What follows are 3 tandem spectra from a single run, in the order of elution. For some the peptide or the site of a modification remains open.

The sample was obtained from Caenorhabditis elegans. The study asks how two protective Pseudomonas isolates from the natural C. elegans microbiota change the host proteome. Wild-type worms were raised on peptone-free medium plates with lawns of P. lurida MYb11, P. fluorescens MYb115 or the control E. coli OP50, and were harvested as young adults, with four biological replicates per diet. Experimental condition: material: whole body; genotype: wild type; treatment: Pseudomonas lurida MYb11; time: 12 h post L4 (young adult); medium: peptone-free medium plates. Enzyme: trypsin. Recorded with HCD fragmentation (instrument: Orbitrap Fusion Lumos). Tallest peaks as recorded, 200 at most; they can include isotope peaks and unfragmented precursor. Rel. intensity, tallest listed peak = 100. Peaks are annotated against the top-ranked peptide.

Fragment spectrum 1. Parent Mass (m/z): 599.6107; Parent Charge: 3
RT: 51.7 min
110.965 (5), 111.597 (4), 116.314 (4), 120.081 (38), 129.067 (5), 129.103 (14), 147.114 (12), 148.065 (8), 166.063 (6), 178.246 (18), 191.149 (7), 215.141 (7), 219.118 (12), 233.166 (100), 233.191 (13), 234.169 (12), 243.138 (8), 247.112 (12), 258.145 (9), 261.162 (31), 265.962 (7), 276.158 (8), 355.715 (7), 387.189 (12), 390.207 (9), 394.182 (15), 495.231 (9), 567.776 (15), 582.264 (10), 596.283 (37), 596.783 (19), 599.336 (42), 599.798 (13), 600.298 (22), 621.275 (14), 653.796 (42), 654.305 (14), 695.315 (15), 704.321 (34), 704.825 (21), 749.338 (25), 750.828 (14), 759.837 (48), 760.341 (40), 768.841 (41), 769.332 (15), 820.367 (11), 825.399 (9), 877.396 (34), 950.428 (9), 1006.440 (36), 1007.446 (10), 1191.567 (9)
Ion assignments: 147.114: y1 +K, 276.158: y2 +E, 621.275: y5 +SEE, 749.338: y7 +GA, 877.396: y9 +GA, 1006.440: y10 +E, 567.776: y11(2+) +K, 1191.567: y12 +G, 596.283: y12(2+), 653.796: y13(2+) +N(deam), 704.321: y14(2+) +T, 768.841: y15(2+) +E, 261.162: b2 +FL, 390.207: b3 +E, 129.103: y1-18, 258.145: y2-18, 387.189: y3-18, 695.315: y14-18(2+), 759.837: y15-18(2+), 233.166: a2, 129.067: int. GA, 215.141: int. LE-28, 243.138: int. LE, 120.081: immonium F, 234.169: a2+i, 596.783: y12(2+)+i, 704.825: y14(2+)+i, 760.341: y15-18(2+)+i, 1007.446: y10+i
Assignment: FLETN(deam)GKEGAGASEEEK (0.99)

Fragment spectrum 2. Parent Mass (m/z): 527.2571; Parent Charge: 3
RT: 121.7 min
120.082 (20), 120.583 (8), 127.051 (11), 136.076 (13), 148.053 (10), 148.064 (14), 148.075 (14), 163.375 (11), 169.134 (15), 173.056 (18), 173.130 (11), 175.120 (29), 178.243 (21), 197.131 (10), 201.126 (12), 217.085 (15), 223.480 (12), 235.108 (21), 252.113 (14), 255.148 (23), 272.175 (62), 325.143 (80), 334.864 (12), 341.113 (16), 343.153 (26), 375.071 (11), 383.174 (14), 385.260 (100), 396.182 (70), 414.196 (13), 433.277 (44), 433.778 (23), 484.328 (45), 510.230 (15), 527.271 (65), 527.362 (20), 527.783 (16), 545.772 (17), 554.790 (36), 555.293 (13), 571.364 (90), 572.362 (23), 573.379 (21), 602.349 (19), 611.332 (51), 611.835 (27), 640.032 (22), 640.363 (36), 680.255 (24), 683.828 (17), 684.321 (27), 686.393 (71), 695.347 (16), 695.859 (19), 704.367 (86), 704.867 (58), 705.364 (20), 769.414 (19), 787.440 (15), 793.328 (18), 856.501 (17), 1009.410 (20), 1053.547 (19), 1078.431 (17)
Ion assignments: 175.120: y1 +R, 272.175: y2 +P, 385.260: y3 +L, 484.328: y4 +V, 571.364: y5 +S, 686.393: y6 +D, 787.440: y7 +T, 554.790: y10(2+) +E(na)GL, 611.332: y11(2+) +I, 704.367: y13(2+) +GE, 173.056: b2 +GD, 680.255: b7, 793.328: b8 +L, 1009.410: b10 +TD, 255.148: y2-17, 695.859: y13-17(2+), 341.113: b4-18, 1078.431: b11-18, 217.085: int. TD, 555.293: y10(2+)+i, 572.362: y5+i, 611.835: y11(2+)+i, 704.867: y13(2+)+i, 705.364: y13(2+)+2i
Assignment: GDGEIEGLTDSVLPR, carrying a sodium ion in place of a proton (+21.982 Da) at an undetermined site (0.90)

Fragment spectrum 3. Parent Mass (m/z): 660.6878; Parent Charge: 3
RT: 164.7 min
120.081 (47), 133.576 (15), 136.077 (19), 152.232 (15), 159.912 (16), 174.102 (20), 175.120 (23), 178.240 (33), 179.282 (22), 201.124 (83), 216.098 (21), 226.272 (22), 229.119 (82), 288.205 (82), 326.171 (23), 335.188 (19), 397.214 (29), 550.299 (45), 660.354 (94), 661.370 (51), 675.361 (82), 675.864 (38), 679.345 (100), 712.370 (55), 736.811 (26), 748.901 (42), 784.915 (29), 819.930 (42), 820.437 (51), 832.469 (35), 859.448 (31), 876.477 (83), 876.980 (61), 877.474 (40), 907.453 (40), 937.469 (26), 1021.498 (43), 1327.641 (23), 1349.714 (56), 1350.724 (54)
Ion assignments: 832.469: y7, 1349.714: y12, 675.361: y12(2+), 748.901: y13(2+) +F, 819.930: y15(2+) +AA, 876.477: y16(2+) +L, 229.119: b2 +VE, 201.124: a2, 120.081: immonium F, 675.864: y12(2+)+i, 820.437: y15(2+)+i, 876.980: y16(2+)+i, 877.474: y16(2+)+2i, 1350.724: y12+i
Assignment: VELAAFPGELVAMQLIEK + a sodium ion in place of a proton (+21.982 Da) (site open) (0.40)